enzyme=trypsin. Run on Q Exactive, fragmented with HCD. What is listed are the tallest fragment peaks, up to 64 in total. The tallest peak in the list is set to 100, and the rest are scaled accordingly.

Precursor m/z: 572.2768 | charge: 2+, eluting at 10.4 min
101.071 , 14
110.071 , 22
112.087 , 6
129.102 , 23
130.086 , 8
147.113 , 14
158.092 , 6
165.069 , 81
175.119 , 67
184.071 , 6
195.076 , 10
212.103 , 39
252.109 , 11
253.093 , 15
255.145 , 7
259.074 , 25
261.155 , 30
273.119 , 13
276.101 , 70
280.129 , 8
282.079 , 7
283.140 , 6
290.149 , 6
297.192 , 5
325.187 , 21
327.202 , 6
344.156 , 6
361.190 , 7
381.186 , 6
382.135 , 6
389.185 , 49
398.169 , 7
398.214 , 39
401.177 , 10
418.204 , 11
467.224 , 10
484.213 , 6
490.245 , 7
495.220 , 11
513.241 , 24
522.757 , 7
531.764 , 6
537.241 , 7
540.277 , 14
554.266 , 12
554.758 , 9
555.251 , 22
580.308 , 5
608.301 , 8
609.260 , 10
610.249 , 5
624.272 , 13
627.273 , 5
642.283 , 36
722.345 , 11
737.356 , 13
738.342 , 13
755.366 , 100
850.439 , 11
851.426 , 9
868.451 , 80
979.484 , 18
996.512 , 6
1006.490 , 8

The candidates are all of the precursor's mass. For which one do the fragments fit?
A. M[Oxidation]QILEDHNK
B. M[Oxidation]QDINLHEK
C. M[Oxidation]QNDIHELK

A - M[Oxidation]QILEDHNK.

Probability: 0.99
Assignments: y1 147.113, y2 261.155, y3 398.214, y4 513.241, y5 642.283, y6 755.366, y7 868.451, y8 996.512, b2 276.101, b3 389.185, y1-H2O 129.102, y1-NH3 130.086, y3-NH3 381.186, y5-H2O 624.272, y6-H2O 737.356, y6-NH3 738.342, y7-H2O 850.439, y7-NH3 851.426, y8-NH3 979.484, y8-NH3²⁺ 490.245, b2-CH4SO 212.103, b2-NH3 259.074, b3-CH4SO 325.187, a3 361.190, prec-CH4SO²⁺ 540.277, int(HN) 252.109, int(DH) 253.093, int(EDH) 382.135, int(LEDH) 495.220, imm Q 101.071, imm H 110.071